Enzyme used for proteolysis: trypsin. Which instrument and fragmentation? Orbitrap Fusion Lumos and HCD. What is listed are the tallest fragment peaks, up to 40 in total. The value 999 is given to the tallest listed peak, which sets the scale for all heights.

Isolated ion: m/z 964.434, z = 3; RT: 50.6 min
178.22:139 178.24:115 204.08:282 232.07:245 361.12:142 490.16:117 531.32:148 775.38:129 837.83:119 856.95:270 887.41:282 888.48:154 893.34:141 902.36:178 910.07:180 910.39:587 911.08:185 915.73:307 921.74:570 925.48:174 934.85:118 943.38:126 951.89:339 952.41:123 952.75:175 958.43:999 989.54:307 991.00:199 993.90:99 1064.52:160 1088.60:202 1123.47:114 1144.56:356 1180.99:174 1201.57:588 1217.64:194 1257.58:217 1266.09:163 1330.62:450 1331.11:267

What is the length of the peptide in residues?
The peptide is 23 residues long.

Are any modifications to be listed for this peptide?
The answer is yes: carbamidomethylation on C1 and carbamidomethylation on C6.

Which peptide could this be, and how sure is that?
1. C[Carbamidomethyl]AEENC[Carbamidomethyl]FMHHTEKEVTLEDRLDK - near certain

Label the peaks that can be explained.
- 204.08: a(2)
- 232.07: b(2)
- 361.12: b(3)
- 490.16: b(4)
- 531.32: y(4)
- 775.38: y(6)
- 837.83: b(13)(2+)
- 856.95: y(14)(2+)
- 887.41: y(21)(3+)
- 888.48: y(7)
- 893.34: b(14)-H2O(2+)
- 902.36: b(14)(2+)
- 925.48: y(15)(2+)
- 943.38: b(15)-NH3(2+)
- 951.89: b(15)(2+)
- 958.43: precursor-H2O(3+)
- 989.54: y(8)
- 991.00: y(16)(2+)
- 993.90: b(16)-NH3(2+)
- 1064.52: y(17)(2+)
- 1088.60: y(9)
- 1123.47: b(18)(2+)
- 1144.56: y(18)(2+)
- 1180.99: b(19)(2+)
- 1201.57: y(19)(2+)
- 1217.64: y(10)
- 1257.58: y(20)-NH3(2+)
- 1266.09: y(20)(2+)
- 1330.62: y(21)(2+)